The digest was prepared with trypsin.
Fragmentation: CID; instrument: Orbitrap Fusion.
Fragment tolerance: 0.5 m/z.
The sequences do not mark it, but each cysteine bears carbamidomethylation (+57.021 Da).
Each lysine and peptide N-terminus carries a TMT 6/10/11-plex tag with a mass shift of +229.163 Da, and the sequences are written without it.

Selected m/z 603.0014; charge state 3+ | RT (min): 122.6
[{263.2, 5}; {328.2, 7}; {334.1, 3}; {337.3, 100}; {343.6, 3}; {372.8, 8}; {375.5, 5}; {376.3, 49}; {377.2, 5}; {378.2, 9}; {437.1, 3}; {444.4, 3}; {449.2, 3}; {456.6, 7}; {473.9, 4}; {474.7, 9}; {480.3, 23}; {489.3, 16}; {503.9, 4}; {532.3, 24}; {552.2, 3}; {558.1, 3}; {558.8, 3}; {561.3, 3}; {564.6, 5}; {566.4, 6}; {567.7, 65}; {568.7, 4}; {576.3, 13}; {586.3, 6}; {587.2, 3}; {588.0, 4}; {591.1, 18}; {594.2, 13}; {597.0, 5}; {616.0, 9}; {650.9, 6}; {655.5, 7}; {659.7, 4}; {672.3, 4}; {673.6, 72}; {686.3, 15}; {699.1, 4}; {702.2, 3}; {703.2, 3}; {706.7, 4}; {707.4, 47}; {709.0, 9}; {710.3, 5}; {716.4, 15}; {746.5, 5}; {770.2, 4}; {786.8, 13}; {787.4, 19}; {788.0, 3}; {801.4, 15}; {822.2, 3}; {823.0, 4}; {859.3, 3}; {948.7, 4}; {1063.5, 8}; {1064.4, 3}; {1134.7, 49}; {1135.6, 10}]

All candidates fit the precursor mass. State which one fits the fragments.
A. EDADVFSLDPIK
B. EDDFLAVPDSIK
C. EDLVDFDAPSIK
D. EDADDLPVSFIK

C
Matched b and y ions by option: 4 for A, 6 for B, 16 for C and 4 for D.

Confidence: secure, 99%
Peak assignments:
ion	m/z
y4++	337.3
y1+	376.3
y1+ isotope	377.2
b6++	474.7
y2+	489.3
y7++	503.9
b7++	532.3
y8++	561.3
b8++	567.7
y3+	576.3
y4-H2O+	655.5
y4+	673.6
b4+	686.3
b11-H2O++	707.4
b5+	801.4
b7+	1063.5
b7+ isotope	1064.4
b8+	1134.7
b8+ isotope	1135.6